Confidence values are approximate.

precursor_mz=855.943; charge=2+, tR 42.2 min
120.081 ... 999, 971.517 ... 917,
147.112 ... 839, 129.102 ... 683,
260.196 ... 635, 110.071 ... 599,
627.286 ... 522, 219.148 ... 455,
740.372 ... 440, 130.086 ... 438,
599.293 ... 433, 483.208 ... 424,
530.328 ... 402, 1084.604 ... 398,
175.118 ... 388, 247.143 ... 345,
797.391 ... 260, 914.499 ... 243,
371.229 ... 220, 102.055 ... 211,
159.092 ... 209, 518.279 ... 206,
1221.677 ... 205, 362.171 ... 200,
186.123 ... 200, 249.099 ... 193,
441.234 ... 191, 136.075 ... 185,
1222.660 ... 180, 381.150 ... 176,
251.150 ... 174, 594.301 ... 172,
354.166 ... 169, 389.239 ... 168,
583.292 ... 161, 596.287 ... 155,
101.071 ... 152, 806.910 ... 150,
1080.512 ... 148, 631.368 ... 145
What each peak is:
y1 147.11
y2 260.20
y3 389.24
y4 518.28
y5 631.37
y7 914.50
y8 971.52
y9 1084.60
b2 247.14
b3 362.17
b5 627.29
b6 740.37
b7 797.39
b9 1080.51
y1-H2O 129.10
y1-NH3 130.09
y3-H2O 371.23
a2 219.15
a5 599.29
int HL 251.15
int DQH 381.15
imm. Q 101.07
imm. E 102.06
imm. H 110.07
imm. F 120.08
imm. W 159.09
Candidate sequences:
* VFDQHLGPWLEELK, very strong
Bond coverage: 10 of 13; Protein: 3 beta-hydroxysteroid dehydrogenase type 7 (HSD3B7, Q9H2F3); Residues: 41-54; Protein's organism: Homo sapiens

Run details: Sample source (organism): Homo sapiens. Peptides were fragmented with HCD.